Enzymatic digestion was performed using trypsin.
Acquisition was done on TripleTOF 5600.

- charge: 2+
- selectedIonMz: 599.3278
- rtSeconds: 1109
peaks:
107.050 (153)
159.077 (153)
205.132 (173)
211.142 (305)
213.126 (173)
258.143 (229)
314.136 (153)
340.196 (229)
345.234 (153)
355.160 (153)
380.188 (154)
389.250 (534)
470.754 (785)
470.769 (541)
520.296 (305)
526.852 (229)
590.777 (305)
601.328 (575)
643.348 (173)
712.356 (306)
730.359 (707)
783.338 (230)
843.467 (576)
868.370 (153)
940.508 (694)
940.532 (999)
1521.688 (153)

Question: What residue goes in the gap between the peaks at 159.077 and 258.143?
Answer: Difference 99.066, in line with valine (V) (residue mass 99.068).

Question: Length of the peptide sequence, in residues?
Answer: The peptide is 11 residues long.

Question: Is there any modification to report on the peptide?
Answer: None.

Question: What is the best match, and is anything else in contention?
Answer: SAVPIEPDTIR
P(correct): 99%

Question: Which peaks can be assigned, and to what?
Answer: y3 389.250; y5 601.328; y6 730.359; y7 843.467; y8 940.508; y8++ 470.754; y9++ 520.296; b2 159.077; b3 258.143; y6-H2O 712.356; internal PI 211.142; internal PDT 314.136

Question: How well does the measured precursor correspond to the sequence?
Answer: The error is +0.8 ppm, given a calculated m/z of 599.3273.

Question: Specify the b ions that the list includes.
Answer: b2 and b3.

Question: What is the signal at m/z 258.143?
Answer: Ion: b3. m/z: 258.143. Corresponds to the first 3 residues (SAV), charge 1+.